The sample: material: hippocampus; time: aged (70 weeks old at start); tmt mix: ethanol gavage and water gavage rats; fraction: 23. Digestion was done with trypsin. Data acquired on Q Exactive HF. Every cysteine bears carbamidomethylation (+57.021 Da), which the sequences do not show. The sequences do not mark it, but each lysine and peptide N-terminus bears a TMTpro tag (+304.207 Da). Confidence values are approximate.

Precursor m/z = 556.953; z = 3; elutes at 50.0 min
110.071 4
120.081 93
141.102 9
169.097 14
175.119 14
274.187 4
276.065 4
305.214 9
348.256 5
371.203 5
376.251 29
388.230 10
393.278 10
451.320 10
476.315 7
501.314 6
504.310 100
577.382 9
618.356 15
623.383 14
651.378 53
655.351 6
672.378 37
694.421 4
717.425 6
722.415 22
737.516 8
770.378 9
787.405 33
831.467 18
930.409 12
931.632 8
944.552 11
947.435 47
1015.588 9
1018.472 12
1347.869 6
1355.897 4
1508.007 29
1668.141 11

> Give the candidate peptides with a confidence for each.
AQFACDNGLNVR (99%)

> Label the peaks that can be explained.
b(2)	504.310
F immonium	120.081
b(3)	651.378
y(8)	947.435
y(6)	672.378
y(7)	787.405
b(1)	376.251
b(4)	722.415
a(3)	623.383
y(1)	175.119
y(8)-NH3	930.409
y(9)	1018.472
y(3)	388.230
y(7)-NH3	770.378
cleaved tag	305.214
a(2)	476.315
y(6)-NH3	655.351
y(4)	501.314
y(3)-NH3	371.203
a(1)	348.256
CD internal	276.065
y(2)	274.187
a(4)	694.421

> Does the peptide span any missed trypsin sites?
It has none.

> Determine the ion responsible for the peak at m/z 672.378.
At m/z 672.378 the ion is y(6), which denotes the last 6 residues (NGLNVR), charge 1+.